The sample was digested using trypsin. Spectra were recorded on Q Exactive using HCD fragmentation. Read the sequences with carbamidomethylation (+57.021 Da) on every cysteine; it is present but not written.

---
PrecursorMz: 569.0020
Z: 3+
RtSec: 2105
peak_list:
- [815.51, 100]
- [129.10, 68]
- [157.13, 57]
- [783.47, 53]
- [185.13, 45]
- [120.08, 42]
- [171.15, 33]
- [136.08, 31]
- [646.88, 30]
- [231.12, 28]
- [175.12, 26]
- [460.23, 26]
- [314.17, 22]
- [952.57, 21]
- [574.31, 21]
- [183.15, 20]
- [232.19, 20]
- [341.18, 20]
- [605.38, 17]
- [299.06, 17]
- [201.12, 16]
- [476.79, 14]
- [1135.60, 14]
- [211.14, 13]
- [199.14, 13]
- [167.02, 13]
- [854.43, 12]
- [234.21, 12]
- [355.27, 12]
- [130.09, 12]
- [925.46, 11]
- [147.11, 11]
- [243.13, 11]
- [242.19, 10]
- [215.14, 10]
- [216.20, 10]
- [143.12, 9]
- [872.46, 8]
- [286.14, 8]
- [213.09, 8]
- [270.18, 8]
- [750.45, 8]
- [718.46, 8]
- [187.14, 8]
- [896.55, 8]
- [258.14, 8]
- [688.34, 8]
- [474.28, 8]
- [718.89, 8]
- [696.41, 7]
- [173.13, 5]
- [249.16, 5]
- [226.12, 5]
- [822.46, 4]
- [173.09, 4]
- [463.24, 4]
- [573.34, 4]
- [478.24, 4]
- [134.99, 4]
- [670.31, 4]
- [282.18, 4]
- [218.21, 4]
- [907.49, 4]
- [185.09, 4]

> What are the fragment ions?
175.12 y(1), 605.38 y(5), 718.46 y(6), 815.51 y(7), 952.57 y(8), 476.79 y(8)^2, 646.88 y(11)^2, 696.41 y(12)^2, 185.13 b(2), 314.17 b(3), 872.46 b(8)-H2O, 157.13 a(2), 282.18 int(PLA), 341.18 int(PDK), 478.24 int(PDKH), 120.08 imm. F

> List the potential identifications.
ALEVPDKHPLAFVIR (confident)

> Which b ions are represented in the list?
b2 and b3.

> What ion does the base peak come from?
The peak at m/z 815.51 is assigned to y(7), which represents the last 7 residues (PLAFVIR), charge 1+.